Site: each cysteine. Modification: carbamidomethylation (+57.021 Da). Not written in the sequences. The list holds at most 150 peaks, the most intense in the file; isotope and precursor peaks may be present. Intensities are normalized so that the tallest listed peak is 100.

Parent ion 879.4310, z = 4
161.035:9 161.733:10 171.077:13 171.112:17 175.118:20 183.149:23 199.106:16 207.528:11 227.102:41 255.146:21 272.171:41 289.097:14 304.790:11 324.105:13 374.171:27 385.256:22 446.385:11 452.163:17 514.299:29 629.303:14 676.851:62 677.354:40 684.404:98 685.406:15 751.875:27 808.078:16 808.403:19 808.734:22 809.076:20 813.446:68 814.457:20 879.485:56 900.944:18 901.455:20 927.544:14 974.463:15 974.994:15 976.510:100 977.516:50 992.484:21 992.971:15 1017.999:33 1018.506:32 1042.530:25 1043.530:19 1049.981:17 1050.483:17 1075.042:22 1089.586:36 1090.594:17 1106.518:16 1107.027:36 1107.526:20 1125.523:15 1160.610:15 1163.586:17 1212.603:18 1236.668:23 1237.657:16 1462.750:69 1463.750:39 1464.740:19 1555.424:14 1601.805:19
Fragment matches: b2 171.112; y1 175.118; int. PE-CO 199.106; int. PE 227.102; y2-NH3 255.146; y2 272.171; int. CQ 289.097; int. PEF 374.171; y3 385.256; int. YCQ 452.163; y4 514.299; y6 684.404; y6 iso1 685.406; b15(2+) 751.875; y7 813.446; y8 976.510; y8 iso1 977.516; y9 1089.586; y9 iso1 1090.594; y10 1236.668; y12 1462.750; y12 iso1 1463.750; b16 1601.805
Assignment: VASTTATALKEEDGQVYCQPEFLYEGLELPR, 0.90
Chemical formula: C155H240N38O53S | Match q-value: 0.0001 | Protein match: Beta,beta-carotene 15,15'-dioxygenase (BCO1, Q9HAY6) | Location: 378-408 | Precursor neutral mass: 3513.695 Da | Order not shown by the fragments: V1-A2, S3-Q15, Y17-Q19, P20-E21, G26-L27

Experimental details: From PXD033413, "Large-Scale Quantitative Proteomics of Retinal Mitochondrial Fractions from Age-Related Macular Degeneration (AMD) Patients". The sample comes from Homo sapiens. Recorded for this sample: material: retinal pigment epithelium, organelle-enriched fraction; clinical group: early AMD (Minnesota Grading System stage 2). Proteins were proteolysed with trypsin. The peptides were measured on Orbitrap Fusion Lumos.